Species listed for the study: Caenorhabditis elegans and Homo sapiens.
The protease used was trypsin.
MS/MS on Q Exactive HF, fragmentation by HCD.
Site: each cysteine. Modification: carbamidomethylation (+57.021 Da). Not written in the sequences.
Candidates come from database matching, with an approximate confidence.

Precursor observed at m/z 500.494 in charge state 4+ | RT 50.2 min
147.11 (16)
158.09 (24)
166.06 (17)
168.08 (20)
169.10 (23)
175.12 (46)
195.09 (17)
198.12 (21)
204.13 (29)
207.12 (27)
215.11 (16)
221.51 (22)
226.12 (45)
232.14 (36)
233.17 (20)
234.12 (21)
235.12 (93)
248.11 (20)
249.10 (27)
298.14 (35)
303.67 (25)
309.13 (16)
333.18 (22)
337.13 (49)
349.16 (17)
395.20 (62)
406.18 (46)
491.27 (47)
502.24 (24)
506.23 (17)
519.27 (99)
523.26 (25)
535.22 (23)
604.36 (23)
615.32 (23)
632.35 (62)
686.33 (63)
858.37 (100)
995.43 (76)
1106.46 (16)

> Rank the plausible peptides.
PHNGLLFPQHGDYQYGR (99%)

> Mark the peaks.
158.09,y1-NH3
175.12,y1
195.09,HG internal
198.12,PQ-CO internal
207.12,a2
215.11,y2-NH3
226.12,PQ internal
232.14,y2
235.12,b2
309.13,HNG internal
349.16,b3
395.20,y3
406.18,b4
491.27,a5
502.24,b5-NH3
506.23,y4-NH3
519.27,b5
523.26,y4
535.22,PQHGD internal
604.36,a6
615.32,b6-NH3
632.35,b6
686.33,y5
858.37,y7
995.43,y8
1106.46,y9-NH3

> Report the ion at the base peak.
m/z: 858.37 | Ion: y7 | Description: the last 7 residues (GDYQYGR), charge 1+

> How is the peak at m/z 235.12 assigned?
Peak at m/z 235.12, assigned b2: the first 2 residues (PH), charge 1+.